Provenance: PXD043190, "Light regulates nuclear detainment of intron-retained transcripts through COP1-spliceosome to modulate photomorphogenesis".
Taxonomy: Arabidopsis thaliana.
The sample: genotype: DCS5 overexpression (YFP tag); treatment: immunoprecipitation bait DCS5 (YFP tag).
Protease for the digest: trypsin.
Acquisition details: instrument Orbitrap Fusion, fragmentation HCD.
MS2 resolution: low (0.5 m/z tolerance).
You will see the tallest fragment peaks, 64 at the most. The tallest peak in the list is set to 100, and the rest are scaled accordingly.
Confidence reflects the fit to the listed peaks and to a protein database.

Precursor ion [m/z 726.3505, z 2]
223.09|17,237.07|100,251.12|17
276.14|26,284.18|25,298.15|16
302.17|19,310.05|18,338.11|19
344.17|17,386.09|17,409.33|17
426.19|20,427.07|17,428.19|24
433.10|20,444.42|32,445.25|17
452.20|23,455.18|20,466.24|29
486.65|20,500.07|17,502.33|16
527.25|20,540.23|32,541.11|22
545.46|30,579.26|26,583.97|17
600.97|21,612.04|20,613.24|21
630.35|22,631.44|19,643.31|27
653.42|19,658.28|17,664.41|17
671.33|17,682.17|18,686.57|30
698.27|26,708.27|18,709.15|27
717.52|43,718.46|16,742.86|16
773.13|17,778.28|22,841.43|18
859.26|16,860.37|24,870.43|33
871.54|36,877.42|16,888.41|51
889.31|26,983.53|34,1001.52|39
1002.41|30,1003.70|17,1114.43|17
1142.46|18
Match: LGSGETLDDILTSM
Match confidence: confident
Modifications: none
Molecular formula: C60H102N14O25S
Theoretical neutral mass: 1450.6861 Da
Precursor mass error: +0.2 ppm
Matched intensity: 34%
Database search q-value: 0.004
Precursor neutral mass: 1450.686 Da
Residues the ladder does not order: L1-E5, S13-M14
Labelled peaks: y(2) (237.07), y(3) (338.11), b(5)-H2O (426.19), b(5) (444.42), b(6)-H2O (527.25), b(6) (545.46), a(7) (630.35), b(7) (658.28), precursor-H2O++ (717.52), b(9)-H2O (870.43), b(9) (888.41), b(9) M+1 (889.31), b(10)-H2O (983.53), b(10) (1001.52), b(10) M+1 (1002.41)